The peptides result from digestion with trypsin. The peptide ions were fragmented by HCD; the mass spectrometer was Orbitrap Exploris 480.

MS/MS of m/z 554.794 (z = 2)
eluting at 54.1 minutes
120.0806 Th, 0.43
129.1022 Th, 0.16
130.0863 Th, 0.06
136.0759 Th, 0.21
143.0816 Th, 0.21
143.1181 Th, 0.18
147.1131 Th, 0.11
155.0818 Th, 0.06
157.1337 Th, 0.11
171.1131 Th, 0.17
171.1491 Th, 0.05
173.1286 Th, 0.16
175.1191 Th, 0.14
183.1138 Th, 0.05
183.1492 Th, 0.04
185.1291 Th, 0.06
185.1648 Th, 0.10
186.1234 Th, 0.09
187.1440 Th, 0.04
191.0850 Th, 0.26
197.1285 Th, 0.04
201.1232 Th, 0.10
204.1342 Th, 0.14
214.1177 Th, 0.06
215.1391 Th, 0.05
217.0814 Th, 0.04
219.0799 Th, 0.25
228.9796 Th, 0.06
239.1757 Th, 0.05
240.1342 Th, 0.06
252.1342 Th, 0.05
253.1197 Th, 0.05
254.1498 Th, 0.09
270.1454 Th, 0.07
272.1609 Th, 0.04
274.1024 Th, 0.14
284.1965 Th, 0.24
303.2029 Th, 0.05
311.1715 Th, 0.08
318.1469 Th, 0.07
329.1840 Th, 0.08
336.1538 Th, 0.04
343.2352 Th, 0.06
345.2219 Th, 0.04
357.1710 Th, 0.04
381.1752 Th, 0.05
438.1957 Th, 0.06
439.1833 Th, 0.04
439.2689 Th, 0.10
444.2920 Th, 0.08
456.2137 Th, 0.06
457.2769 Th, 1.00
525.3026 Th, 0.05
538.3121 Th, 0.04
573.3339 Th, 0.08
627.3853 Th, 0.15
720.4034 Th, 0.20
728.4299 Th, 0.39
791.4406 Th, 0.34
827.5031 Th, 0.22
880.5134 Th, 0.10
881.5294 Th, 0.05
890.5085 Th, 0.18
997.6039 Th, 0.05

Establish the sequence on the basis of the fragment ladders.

Neutral precursor mass: 1107.573 Da, from m/z 554.794 at charge 2+.

From a start of water plus a proton (19.018), the y ions read from the C-terminal end:
y1 175.1191: +156.1013 = R
y3 345.2219: +170.1028 = perhaps A + V, or G + L/I (order unknown)
y4 444.2920: +99.0701 = V
y5 573.3339: +129.0419 = E
y6 720.4034: +147.0695 = F
y7 791.4406: +71.0372 = A
y8 890.5085: +99.0679 = V
Subtract the last y ion from the whole peptide (MH+): 218.07 = perhaps A + M(+15.99), or M + S (order unknown)

b series, read from the N-terminus, beginning at a proton (1.007):
b2 219.0799: +218.0726 = perhaps A + M(+15.99), or M + S (order unknown)
b3 318.1469: +99.0670 = V

These singly charged ions give only part of the sequence: {218.0726}VAFEV{170.1028}R.

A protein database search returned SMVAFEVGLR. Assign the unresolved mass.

SM accounts for the 218.0726 gap (calc. 218.073).
GL accounts for the 170.1028 gap (calc. 170.106).
The peptide's calculated mass is 1107.575 Da.

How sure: 99%
Peaks accounted for: 120.0806 imm(F); 175.1191 y1; 191.0850 a2; 219.0799 b2; 318.1469 b3; 345.2219 y3; 444.2920 y4; 573.3339 y5; 720.4034 y6; 791.4406 y7; 890.5085 y8